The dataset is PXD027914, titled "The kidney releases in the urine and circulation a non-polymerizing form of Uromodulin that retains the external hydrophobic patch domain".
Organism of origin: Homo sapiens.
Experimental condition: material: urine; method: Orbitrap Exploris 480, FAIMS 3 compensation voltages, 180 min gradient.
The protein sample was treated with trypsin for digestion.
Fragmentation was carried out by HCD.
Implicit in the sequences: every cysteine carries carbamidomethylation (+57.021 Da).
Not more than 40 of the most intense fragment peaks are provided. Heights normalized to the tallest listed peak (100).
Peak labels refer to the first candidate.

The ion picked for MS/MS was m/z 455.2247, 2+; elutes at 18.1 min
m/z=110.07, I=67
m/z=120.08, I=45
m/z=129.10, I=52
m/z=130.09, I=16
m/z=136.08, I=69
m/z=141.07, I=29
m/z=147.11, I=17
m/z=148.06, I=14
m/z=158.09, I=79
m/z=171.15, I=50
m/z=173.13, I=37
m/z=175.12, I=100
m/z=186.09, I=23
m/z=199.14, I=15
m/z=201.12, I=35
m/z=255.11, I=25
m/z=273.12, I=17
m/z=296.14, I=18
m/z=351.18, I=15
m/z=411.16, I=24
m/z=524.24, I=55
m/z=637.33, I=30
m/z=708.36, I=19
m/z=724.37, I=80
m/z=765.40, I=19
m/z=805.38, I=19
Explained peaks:
175.12	y1 +R
524.24	y4 +AYD
637.33	y5 +I
724.37	y6 +S
186.09	b2 +NA
273.12	b3 +S
255.11	b3-H2O
158.09	a2
173.13	internal-SI-CO
201.12	internal-SI
136.08	imm Y
Suggested sequence: NASIAYDR, probability 98%
Molecular formula: C38H60N12O14
Theoretical neutral mass: 908.4352 Da
Mass error: -0.4 ppm
Explained intensity: 57%
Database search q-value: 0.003
Protein match: Argininosuccinate lyase (ASL, P04424)
Residues: 25-32
Species: Homo sapiens
Precursor neutral mass: 908.435 Da
Specificity: one end was not made by the enzyme
Residues the ladder does not order: N1-A2, A5-D7